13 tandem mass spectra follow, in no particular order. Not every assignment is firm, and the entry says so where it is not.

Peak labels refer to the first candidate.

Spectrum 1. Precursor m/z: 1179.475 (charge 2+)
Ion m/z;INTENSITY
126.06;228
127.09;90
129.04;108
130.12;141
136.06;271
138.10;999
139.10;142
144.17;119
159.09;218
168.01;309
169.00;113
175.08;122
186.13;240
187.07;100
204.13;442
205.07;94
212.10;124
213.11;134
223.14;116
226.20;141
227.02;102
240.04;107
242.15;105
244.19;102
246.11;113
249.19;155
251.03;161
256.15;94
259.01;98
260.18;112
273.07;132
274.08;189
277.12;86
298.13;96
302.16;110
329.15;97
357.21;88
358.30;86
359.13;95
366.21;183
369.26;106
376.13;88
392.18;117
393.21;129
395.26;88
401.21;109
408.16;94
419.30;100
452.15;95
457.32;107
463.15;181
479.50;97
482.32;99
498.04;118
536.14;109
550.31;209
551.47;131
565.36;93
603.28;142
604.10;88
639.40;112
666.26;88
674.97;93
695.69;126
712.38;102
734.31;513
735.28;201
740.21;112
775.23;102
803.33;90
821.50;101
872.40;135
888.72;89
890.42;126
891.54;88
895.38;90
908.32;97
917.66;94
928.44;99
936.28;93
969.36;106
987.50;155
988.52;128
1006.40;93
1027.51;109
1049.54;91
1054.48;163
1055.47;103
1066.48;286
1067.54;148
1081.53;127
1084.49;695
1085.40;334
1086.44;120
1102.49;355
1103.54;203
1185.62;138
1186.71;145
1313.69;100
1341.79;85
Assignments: no ion series assigned
Proposed peptide: unknown

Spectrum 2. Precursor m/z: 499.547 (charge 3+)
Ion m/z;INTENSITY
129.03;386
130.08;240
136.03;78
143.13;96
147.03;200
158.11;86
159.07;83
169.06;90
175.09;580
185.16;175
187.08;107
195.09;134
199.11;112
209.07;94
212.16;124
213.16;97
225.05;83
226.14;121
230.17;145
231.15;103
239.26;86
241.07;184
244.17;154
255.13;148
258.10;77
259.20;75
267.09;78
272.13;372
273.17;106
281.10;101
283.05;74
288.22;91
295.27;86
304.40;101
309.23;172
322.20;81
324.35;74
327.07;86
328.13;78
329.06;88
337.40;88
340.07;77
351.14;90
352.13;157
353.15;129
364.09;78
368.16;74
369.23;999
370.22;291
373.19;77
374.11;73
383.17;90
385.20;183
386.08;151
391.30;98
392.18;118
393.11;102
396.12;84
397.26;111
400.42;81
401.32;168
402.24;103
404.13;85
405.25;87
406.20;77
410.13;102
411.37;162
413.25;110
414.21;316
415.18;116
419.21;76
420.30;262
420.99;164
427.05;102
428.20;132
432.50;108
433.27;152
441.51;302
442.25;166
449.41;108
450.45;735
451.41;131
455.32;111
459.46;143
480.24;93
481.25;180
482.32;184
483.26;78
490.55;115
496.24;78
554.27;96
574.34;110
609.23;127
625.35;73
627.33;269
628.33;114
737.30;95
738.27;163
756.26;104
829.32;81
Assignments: 175.09 -> y1 +R; 272.13 -> y2 +P; 369.23 -> y3 +P; 627.33 -> y5 +EE; 756.26 -> y6 +E; 230.17 -> b2 +KT; 625.35 -> y10-18^2+; 212.16 -> b2-18; 370.22 -> y3 isotope; 628.33 -> y5 isotope
Proposed peptide: KTSQS[+79.9663]EEEEPPR
Certainty: 0.70
Close rivals: KTS[+79.9663]QSEEEEPPR [0.25]
Localization is not certain.

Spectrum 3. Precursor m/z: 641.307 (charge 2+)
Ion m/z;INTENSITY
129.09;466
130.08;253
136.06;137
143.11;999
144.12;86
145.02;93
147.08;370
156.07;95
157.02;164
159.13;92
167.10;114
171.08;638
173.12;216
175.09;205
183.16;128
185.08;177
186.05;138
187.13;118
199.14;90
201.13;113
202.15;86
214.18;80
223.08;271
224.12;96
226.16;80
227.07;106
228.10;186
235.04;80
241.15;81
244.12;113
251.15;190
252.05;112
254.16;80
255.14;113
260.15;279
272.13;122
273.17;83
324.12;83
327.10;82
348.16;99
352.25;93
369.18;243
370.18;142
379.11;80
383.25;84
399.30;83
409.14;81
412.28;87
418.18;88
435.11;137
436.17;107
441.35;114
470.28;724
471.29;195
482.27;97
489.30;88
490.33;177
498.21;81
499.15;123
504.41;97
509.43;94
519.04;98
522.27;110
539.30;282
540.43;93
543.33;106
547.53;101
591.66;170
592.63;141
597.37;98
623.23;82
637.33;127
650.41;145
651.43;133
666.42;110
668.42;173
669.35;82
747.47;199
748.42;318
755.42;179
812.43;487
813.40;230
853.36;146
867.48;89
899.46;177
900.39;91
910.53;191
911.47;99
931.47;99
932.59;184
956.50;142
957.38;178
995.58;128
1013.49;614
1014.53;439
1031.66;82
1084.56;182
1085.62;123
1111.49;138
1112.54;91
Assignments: 147.08 -> y1 +K; 260.15 -> y2 +L; 470.28 -> y4 +PL; 637.33 -> y5 +S[+79.9663]; 853.36 -> y7 +SE; 910.53 -> y8 +G; 1111.49 -> y11 +GGS; 171.08 -> b2 +VA; 228.10 -> b3 +G; 129.09 -> y1-18; 539.30 -> y5-98; 668.42 -> y6-98; 755.42 -> y7-98; 812.43 -> y8-98; 899.46 -> y9-98; 956.50 -> y10-98; 1013.49 -> y11-98; 1084.56 -> y12-98; 498.21 -> b7-18; 143.11 -> a2; 471.29 -> y4 isotope; 540.43 -> y5-98 isotope; 669.35 -> y6-98 isotope; 813.40 -> y8-98 isotope; 900.39 -> y9-98 isotope; 911.47 -> y8 isotope; 1014.53 -> y11-98 isotope; 1085.62 -> y12-98 isotope; 1112.54 -> y11 isotope
Proposed peptide: VAGGSGSES[+79.9663]PLLK
Certainty: 0.98
Mods: phosphorylation on S9

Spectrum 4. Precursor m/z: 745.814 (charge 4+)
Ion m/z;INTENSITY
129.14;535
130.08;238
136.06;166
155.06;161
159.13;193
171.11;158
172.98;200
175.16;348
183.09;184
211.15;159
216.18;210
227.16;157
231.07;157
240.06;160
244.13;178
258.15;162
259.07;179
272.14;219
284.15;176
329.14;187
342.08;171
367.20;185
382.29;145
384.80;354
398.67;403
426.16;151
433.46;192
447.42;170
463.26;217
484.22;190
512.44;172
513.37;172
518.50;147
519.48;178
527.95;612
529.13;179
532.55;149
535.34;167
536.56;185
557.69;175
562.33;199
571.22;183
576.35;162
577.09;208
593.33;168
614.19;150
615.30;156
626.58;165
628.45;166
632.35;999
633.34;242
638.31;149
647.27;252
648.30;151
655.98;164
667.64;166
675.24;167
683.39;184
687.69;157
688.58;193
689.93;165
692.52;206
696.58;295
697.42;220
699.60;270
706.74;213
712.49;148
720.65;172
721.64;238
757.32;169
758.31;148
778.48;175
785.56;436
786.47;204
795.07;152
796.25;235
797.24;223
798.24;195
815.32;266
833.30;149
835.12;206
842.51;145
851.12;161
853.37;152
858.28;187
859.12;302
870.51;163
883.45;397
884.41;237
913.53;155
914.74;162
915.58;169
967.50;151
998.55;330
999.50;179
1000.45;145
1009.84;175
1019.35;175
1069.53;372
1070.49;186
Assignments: 175.16 -> y1 +R; 535.34 -> y4 +SSW; 632.35 -> y5 +P; 883.45 -> y7 +HN; 998.55 -> y8 +D; 1069.53 -> y9 +A; 757.32 -> b7; 512.44 -> b9^2+ +HE; 615.30 -> y5-17; 155.06 -> b2-18; 329.14 -> b4-98; 398.67 -> b8-98^2+; 463.26 -> b9-98^2+; 527.95 -> b10-98^2+; 851.12 -> b17-98^2+; 721.64 -> precursor-98^4+; 159.13 -> imm(W); 884.41 -> y7 isotope; 999.50 -> y8 isotope; 1070.49 -> y9 isotope
Proposed peptide: DGS[+79.9663]SKSDHEELSGSSTNLADHNPSSWR
Certainty: 0.50
Close rivals: DGSS[+79.9663]KSDHEELSGSSTNLADHNPSSWR [0.35]; DGSSKS[+79.9663]DHEELSGSSTNLADHNPSSWR [0.15]
Localization is not certain.

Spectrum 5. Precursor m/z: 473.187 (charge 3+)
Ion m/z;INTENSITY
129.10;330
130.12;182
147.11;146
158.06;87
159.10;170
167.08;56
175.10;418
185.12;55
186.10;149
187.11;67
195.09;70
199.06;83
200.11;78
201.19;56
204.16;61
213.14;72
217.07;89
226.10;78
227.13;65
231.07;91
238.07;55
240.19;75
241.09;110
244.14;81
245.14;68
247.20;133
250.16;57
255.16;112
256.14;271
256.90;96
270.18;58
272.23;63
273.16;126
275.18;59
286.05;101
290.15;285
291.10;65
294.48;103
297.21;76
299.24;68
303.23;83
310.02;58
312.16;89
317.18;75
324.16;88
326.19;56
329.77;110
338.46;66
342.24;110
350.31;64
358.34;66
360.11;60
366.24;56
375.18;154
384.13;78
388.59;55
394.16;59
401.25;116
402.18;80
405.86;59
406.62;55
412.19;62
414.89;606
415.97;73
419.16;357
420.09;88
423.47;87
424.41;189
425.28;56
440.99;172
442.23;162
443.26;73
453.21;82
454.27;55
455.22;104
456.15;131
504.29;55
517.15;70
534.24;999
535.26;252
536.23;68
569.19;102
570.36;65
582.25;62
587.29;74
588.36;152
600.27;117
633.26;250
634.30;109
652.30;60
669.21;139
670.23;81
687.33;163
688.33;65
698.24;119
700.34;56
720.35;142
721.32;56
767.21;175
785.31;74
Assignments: 175.10 -> y1 +R; 290.15 -> y2 +D; 419.16 -> y3 +E; 534.24 -> y4 +D; 633.26 -> y5 +V; 720.35 -> y6 +S; 186.10 -> b2 +KG; 273.16 -> b3 +S; 569.19 -> b5 +S[+79.9663]E; 698.24 -> b6 +E; 785.31 -> b7 +S; 517.15 -> y4-17; 255.16 -> b3-18; 256.14 -> b3-17; 342.24 -> b4-98; 600.27 -> b6-98; 687.33 -> b7-98; 767.21 -> b7-18; 158.06 -> y1-17 or a2; 420.09 -> y3 isotope; 535.26 -> y4 isotope; 634.30 -> y5 isotope; 688.33 -> b7-98 isotope; 721.32 -> y6 isotope
Proposed peptide: KGSS[+79.9663]EESVDEDR
Certainty: 0.55
Close rivals: KGS[+79.9663]SEESVDEDR [0.40]
Localization is not certain.

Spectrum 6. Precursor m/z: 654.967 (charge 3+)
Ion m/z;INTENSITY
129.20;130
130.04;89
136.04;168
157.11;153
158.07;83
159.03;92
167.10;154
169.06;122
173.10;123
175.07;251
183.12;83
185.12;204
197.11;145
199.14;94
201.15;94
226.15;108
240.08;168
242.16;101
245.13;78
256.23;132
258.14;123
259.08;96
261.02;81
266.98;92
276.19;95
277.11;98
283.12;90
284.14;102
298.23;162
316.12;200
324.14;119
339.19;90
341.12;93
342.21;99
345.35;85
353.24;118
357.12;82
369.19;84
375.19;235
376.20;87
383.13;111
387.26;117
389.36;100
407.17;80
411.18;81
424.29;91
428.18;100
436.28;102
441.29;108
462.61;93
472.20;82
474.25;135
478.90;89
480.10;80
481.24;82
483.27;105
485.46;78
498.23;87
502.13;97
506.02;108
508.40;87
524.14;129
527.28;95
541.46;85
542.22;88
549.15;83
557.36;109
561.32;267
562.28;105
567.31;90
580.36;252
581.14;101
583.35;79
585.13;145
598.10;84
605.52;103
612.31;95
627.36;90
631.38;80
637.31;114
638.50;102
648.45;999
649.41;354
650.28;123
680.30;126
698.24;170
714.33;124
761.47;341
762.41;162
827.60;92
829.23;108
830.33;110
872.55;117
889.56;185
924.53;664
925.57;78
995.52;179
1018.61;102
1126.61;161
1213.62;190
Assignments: 175.07 -> y1 +R; 276.19 -> y2 +T; 375.19 -> y3 +V; 474.25 -> y4 +V; 561.32 -> y5 +S; 648.45 -> y6 +S; 761.47 -> y7 +I; 1018.61 -> y9 +EQ; 258.14 -> y2-18; 424.29 -> b9-98^2+; 157.11 -> y1-18 or b2-98; 889.56 -> y8 or y17-98^2+; 562.28 -> y5 isotope; 649.41 -> y6 isotope; 762.41 -> y7 isotope
Proposed peptide: SS[+79.9663]SSQGSLMEQISSVVTR
Certainty: 0.50
Close rivals: S[+79.9663]SSSQGSLMEQISSVVTR [0.30]; SSS[+79.9663]SQGSLMEQISSVVTR [0.05]
Localization is not certain.

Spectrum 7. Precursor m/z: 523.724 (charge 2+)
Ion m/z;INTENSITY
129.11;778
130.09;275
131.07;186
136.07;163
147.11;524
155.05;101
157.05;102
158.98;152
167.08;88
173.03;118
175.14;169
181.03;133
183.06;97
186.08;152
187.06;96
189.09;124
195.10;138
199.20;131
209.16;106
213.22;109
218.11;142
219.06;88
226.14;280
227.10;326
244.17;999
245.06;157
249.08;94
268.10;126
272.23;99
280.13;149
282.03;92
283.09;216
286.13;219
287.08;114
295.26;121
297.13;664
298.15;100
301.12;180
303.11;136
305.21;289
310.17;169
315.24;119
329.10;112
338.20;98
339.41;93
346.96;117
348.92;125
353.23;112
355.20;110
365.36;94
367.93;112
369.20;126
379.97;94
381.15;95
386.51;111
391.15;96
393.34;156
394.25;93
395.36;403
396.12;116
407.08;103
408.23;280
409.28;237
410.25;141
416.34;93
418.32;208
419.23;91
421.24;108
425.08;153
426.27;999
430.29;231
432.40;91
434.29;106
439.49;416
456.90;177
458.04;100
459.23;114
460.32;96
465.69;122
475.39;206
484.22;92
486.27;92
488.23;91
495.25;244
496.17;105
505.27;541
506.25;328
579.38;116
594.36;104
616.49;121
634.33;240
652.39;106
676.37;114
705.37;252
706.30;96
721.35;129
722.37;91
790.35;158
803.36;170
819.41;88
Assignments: 147.11 -> y1 +K; 218.11 -> y2 +A; 305.21 -> y3 +S; 418.32 -> y4 +L; 505.27 -> y5 +S; 634.33 -> y6 +E; 721.35 -> y7 +S; 129.11 -> y1-18; 790.35 -> y8-98; 439.49 -> y9-98^2+; 488.23 -> y5-17 or y9^2+
Proposed peptide: ASS[+79.9663]SESLSAK
Certainty: 0.85
Close rivals: AS[+79.9663]SSESLSAK [0.05]
Localization is not certain.
Mods: phosphorylation on S3

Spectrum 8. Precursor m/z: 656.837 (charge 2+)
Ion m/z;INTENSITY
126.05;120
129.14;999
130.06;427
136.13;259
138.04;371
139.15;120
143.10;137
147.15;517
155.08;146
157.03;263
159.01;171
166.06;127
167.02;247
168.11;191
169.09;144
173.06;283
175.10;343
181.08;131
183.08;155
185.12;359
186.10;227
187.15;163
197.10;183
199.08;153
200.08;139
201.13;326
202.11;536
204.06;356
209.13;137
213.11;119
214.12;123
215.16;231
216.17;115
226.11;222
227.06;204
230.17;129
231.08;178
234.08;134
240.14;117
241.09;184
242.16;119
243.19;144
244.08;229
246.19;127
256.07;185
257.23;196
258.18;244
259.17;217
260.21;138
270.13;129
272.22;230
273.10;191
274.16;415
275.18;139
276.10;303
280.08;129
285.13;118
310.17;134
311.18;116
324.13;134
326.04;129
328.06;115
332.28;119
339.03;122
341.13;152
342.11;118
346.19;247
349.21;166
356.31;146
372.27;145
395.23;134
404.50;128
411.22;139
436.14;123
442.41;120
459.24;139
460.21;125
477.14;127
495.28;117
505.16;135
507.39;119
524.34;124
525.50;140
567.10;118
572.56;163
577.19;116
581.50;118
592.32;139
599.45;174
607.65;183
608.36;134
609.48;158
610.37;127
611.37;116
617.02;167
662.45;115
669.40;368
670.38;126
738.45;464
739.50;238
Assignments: 147.15 -> y1 +K; 346.19 -> y3 +AQ; 202.11 -> b2 +SN; 349.21 -> b3 +F; 477.14 -> b4 +K; 129.14 -> y1-18; 738.45 -> y7-98; 185.12 -> b2-17; 459.24 -> y4 or b4-18
Proposed peptide: SNFKPS[+79.9663]LLAQK
Certainty: 0.99
Mods: phosphorylation on S6

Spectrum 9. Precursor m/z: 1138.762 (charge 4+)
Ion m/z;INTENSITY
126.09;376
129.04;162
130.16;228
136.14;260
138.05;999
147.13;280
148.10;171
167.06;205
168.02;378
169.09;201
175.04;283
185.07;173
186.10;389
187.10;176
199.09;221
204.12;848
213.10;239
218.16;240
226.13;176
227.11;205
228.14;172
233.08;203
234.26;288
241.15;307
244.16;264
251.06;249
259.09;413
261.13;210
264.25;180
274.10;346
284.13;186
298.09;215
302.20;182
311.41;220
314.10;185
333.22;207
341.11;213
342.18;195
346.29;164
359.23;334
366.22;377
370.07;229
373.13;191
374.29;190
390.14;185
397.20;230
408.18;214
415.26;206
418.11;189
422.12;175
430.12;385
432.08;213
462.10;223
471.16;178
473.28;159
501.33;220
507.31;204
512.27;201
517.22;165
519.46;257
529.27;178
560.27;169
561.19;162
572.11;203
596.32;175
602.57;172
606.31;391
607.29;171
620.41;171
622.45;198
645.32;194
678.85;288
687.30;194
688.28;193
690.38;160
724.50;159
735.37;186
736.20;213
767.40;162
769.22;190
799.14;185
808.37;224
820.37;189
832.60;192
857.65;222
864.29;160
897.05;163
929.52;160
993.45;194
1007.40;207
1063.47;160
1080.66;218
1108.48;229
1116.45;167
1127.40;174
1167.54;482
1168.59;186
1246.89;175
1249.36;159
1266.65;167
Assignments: no ion series assigned
Proposed peptide: none found

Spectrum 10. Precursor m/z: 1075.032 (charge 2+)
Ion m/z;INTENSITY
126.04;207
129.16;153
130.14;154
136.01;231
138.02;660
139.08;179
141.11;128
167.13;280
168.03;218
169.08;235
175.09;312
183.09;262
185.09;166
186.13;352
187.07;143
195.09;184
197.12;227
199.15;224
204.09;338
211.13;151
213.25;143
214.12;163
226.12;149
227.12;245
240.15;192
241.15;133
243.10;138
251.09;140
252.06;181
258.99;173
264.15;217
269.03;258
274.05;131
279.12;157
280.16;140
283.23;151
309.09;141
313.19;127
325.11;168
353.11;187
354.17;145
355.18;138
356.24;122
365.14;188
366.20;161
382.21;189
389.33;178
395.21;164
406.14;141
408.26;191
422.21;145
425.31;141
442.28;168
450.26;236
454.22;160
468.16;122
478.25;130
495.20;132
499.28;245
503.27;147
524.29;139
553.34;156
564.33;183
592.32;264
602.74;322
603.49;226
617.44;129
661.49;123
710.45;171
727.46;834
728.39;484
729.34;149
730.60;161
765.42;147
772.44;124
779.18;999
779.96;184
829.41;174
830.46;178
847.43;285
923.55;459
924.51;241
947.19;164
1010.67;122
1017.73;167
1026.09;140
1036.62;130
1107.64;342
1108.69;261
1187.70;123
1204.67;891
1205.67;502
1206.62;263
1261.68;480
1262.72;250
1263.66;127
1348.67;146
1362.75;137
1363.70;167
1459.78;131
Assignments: 175.09 -> y1 +R; 442.28 -> y4 +PAV; 499.28 -> y5 +G; 727.46 -> y7 +PM; 923.55 -> y9 +PV; 1010.67 -> y10 +S; 1107.64 -> y11 +P; 1204.67 -> y12 +P; 602.74 -> y12^2+; 1261.68 -> y13 +G; 1362.75 -> y14 +T; 1459.78 -> y15 +P; 730.60 -> y15^2+; 779.18 -> y16^2+ +P; 313.19 -> b4; 425.31 -> y4-17; 141.11 -> b2-18; 408.26 -> b5-18; 495.20 -> b6-98; 592.32 -> b7-98; 847.43 -> b10-98; 1026.09 -> precursor-98^2+; 728.39 -> y7 isotope; 924.51 -> y9 isotope; 1108.69 -> y11 isotope; 1205.67 -> y12 isotope; 1262.72 -> y13 isotope
Proposed peptide: ASGPLS[+79.9663]PPTGPPSPVPMGPAVR
Certainty: 0.95
Mods: phosphorylation on S6

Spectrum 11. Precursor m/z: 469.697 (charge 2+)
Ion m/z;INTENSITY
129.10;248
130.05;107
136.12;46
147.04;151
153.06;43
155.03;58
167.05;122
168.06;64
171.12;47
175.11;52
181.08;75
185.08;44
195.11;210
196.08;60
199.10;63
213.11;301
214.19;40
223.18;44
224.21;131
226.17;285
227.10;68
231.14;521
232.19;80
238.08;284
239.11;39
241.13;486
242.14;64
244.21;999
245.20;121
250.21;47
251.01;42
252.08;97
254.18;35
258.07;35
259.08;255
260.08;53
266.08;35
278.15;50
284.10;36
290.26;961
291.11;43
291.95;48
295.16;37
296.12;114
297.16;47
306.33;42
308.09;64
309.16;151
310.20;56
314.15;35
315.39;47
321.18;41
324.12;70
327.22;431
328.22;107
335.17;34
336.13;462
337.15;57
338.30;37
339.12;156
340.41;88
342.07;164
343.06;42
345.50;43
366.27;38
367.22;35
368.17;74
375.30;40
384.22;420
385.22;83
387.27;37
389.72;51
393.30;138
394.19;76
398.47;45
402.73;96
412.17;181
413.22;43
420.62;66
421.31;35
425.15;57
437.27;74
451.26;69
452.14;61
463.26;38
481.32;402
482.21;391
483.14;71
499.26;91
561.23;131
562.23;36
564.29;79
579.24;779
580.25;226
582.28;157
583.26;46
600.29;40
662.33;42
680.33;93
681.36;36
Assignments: 147.04 -> y1 +K; 244.21 -> y2 +P; 425.15 -> y3 +T[+79.9663]; 482.21 -> y4 +G; 579.24 -> y5 +P; 290.26 -> y5^2+; 680.33 -> y6 +T; 259.08 -> b2 +EE; 129.10 -> y1-18; 226.17 -> y2-18; 327.22 -> y3-98; 384.22 -> y4-98; 481.32 -> y5-98; 561.23 -> y5-18; 582.28 -> y6-98; 662.33 -> y6-18; 342.07 -> b3-18; 231.14 -> a2; 241.13 -> y5-98^2+ or b2-18; 385.22 -> y4-98 isotope; 483.14 -> y4 isotope; 580.25 -> y5 isotope; 583.26 -> y6-98 isotope; 681.36 -> y6 isotope
Proposed peptide: EETPGT[+79.9663]PK
Certainty: 0.95
Mods: phosphorylation on T6

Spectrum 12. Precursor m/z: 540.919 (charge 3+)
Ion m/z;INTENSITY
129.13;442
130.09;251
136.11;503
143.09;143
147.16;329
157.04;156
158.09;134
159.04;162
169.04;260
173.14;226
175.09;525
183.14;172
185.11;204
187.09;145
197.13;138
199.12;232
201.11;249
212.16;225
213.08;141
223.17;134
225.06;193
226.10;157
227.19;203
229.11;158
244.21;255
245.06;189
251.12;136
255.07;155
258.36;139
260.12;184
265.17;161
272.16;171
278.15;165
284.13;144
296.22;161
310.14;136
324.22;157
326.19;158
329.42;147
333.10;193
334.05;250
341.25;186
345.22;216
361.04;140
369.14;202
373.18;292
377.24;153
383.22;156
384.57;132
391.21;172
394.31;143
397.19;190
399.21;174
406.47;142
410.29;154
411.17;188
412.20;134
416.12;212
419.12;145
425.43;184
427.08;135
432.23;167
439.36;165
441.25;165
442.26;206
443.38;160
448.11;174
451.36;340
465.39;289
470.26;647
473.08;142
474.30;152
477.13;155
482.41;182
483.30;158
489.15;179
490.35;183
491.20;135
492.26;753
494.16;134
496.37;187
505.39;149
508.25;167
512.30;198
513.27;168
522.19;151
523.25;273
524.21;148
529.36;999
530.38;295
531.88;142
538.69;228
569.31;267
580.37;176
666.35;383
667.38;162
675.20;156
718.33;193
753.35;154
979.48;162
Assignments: 175.09 -> y1 +R; 399.21 -> y3 +SH; 470.26 -> y4 +A; 569.31 -> y5 +V; 666.35 -> y6 +P; 753.35 -> y7 +S; 377.24 -> y7^2+; 979.48 -> y9 +PE; 490.35 -> y9^2+; 201.11 -> b2 +IS; 183.14 -> b2-18; 173.14 -> a2; 136.11 -> imm(Y); 667.38 -> y6 isotope
Proposed peptide: ISYT[+79.9663]PPESPVASHR
Certainty: 0.90
Close rivals: IS[+79.9663]YTPPESPVASHR [0.05]
Localization is not certain.
Mods: phosphorylation on T4

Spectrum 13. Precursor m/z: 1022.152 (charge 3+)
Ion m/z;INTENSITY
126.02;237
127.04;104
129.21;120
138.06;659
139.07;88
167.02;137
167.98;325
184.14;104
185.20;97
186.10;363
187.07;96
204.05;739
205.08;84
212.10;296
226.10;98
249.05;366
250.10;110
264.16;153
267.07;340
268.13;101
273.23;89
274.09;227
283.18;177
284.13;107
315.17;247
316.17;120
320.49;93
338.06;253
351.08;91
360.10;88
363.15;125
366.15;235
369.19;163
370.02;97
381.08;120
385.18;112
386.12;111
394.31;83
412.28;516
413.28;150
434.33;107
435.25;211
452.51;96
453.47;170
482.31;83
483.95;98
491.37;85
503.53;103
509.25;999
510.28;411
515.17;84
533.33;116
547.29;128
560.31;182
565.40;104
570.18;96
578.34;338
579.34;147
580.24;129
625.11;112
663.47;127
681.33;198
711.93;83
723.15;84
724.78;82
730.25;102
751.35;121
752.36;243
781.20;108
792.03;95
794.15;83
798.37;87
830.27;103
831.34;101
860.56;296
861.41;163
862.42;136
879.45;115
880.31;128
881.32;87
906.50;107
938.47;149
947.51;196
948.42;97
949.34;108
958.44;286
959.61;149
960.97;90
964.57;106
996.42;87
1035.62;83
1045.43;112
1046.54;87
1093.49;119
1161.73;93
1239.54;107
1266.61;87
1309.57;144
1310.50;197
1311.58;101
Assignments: 315.17 -> y3 +PAK; 412.28 -> y4 +P; 509.25 -> y5 +P; 861.41 -> y8 +GKS[+79.9663]; 958.44 -> y9 +P; 1045.43 -> y10 +S; 267.07 -> b2 +EH; 338.06 -> b3 +A; 283.18 -> b5^2+ +NI; 751.35 -> b7 +DA; 879.45 -> b8 +Q; 1309.57 -> b13; 578.34 -> y6-98; 860.56 -> y9-98; 947.51 -> y10-98; 1161.73 -> y12-98; 249.05 -> b2-18; 949.34 -> b9-17; 413.28 -> y4 isotope; 510.28 -> y5 isotope; 579.34 -> y6-98 isotope; 959.61 -> y9 isotope; 1046.54 -> y10 isotope
Proposed peptide: EHANIDAQSGSQAPNPSTTISPGKS[+79.9663]PPPAK
Certainty: 0.90
Close rivals: EHANIDAQSGSQAPNPSTTIS[+79.9663]PGKSPPPAK [0.05]
Localization is not certain.
Mods: phosphorylation on S25

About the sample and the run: Source species: Mus musculus. The spectra were recorded on Orbitrap Fusion Lumos. Fragment tolerance: 0.5 m/z.